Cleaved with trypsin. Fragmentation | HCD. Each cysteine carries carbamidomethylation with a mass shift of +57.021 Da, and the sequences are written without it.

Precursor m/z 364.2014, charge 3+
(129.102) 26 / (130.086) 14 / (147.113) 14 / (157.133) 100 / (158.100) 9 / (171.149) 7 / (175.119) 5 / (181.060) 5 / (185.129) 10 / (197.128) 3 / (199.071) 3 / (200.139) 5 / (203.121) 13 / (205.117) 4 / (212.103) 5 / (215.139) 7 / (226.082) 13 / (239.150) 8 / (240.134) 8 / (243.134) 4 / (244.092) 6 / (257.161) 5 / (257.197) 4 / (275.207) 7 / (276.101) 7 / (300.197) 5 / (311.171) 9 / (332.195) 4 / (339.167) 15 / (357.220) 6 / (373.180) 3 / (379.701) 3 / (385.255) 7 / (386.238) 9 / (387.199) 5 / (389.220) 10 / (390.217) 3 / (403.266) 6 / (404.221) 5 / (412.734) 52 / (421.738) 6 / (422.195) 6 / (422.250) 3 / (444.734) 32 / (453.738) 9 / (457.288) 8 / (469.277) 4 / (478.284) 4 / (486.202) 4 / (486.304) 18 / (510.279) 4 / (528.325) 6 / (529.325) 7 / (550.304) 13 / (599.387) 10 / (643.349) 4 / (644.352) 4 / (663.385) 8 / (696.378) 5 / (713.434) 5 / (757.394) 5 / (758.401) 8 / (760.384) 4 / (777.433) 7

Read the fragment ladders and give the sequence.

The precursor m/z of 364.2014 at charge 3+ translates to a neutral mass of 1089.582 Da.

y-ion ladder, read starting at the C-terminus, from H2O plus a proton (19.018):
y1 147.113: +128.095 = K
y2 275.207: +128.094 = K
y3 403.266: +128.059 = Q
y4 550.304: +147.038 = M(+15.99)
y5 663.385: +113.081 = L/I
y6 777.433: +114.048 = N
End of the y ladder to MH+: 313.16 = an unread stretch

What the steps support is {313.16}NLM[+15.9949]QKK; they leave the rest open. L = Leu or Ile.

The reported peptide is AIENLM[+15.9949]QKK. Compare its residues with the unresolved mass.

313.16: AIE, 313.164 by calculation
Calculated mass 1089.585 Da; observed 1089.582 Da.

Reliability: 99%
Labelled peaks: 129.102 (y1-H2O) | 130.086 (y1-NH3) | 147.113 (y1) | 157.133 (a2) | 185.129 (b2) | 257.197 (y2-H2O) | 275.207 (y2) | 300.197 (y5-CH4SO++) | 332.195 (y5++) | 357.220 (y6-CH4SO++) | 385.255 (y3-H2O) | 386.238 (y3-NH3) | 389.220 (y6++) | 403.266 (y3) | 421.738 (y7-CH4SO++) | 444.734 (y7-H2O++) | 453.738 (y7++) | 478.284 (y8-CH4SO++) | 486.304 (y4-CH4SO) | 510.279 (y8++) | 550.304 (y4) | 599.387 (y5-CH4SO) | 663.385 (y5) | 713.434 (y6-CH4SO) | 777.433 (y6)